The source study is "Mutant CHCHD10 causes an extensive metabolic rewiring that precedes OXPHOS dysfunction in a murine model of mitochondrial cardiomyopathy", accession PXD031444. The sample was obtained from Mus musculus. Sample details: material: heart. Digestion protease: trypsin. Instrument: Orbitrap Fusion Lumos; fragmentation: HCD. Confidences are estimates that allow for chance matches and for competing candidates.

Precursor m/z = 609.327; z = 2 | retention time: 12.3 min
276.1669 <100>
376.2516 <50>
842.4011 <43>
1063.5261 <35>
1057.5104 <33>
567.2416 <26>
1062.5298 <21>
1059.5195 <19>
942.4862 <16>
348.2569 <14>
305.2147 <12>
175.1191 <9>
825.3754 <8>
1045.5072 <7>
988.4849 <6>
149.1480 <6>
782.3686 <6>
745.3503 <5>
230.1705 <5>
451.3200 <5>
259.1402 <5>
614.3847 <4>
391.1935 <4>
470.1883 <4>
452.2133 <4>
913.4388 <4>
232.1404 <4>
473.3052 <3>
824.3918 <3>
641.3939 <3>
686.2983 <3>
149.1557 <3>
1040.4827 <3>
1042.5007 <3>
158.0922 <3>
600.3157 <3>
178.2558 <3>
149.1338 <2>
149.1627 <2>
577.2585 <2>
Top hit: (+304.21)-APPAGEDTR (prob. 99%)
Formula: C45[13C]7H85N13[15N]2O18 | Matched intensity: 65% | Taxon: Mus musculus | Measured neutral mass: 1216.639 Da | Stretches of unproven order: P3-A4, G5-E6
Ion assignments: y1-NH3 158.0922 | y1 175.1191 | y2-NH3 259.1402 | y2 276.1669 | cleaved tag 305.2147 | a1 348.2569 | b1 376.2516 | y3 391.1935 | PPAGE internal 452.2133 | PAGED internal 470.1883 | b2 473.3052 | PPAGED internal 567.2416 | y5 577.2585 | precursor-H2O(2+) 600.3157 | b4 641.3939 | y7 745.3503 | y8-H2O 824.3918 | y8-NH3 825.3754 | y8 842.4011 | b7 942.4862